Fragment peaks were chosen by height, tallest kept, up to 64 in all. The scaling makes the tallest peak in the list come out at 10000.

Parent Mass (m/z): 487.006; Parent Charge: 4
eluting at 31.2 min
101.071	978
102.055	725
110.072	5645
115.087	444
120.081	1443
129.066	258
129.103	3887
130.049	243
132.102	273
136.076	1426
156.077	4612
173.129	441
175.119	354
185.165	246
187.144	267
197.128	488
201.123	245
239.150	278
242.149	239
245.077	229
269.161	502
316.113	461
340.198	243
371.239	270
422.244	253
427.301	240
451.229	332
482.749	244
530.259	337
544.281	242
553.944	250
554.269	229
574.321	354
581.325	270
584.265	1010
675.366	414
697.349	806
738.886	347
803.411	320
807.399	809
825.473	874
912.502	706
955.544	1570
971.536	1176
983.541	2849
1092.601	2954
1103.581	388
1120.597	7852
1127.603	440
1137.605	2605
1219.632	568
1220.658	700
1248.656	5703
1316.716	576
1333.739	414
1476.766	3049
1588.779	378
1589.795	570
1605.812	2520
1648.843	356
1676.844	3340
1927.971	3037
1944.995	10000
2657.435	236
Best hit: VRLGARGDSAHQIDEALH (99%)
Elemental formula: C81H133N29O27 | Intensity explained: 75% | Protein: Serpin B12 (Serpinb12, Q9D7P9) | Location: 42-59 | Residues the ladder does not order: V1-D8
Labelled peaks:
| m/z | ion |
|---|---|
| 101.07 | imm(Q) |
| 102.06 | imm(E) |
| 110.07 | imm(H) |
| 120.08 | b2-NH3²⁺ |
| 129.07 | int(GA) |
| 156.08 | y1 |
| 239.15 | b2-NH3 |
| 242.15 | int(QI) |
| 245.08 | int(DE) |
| 269.16 | y2 |
| 316.11 | int(DEA) |
| 340.20 | y3 |
| 451.23 | y4-H2O |
| 482.75 | precursor-NH3⁴⁺ |
| 584.27 | y5 |
| 697.35 | y6 |
| 738.89 | b14²⁺ |
| 803.41 | b15²⁺ |
| 807.40 | y7-H2O |
| 825.47 | b8 |
| 912.50 | b9 |
| 955.54 | a10 |
| 983.54 | b10 |
| 1092.60 | a11 |
| 1120.60 | b11 |
| 1220.66 | a12 |
| 1248.66 | b12 |
| 1476.77 | b14 |
| 1588.78 | b15-NH3 |
| 1589.80 | b15-NH3 isotope |
| 1605.81 | b15 |
| 1648.84 | a16 |
| 1676.84 | b16 |
| 1945.00 | precursor |

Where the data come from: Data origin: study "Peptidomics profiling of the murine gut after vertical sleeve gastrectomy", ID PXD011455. organism=Mus musculus. Sample details: extract: 80% acetonitrile supernatant, HLB solid phase extraction, reduced and alkylated peptides. Which protease was used? None; the peptides were measured undigested. These spectra were measured on Q Exactive.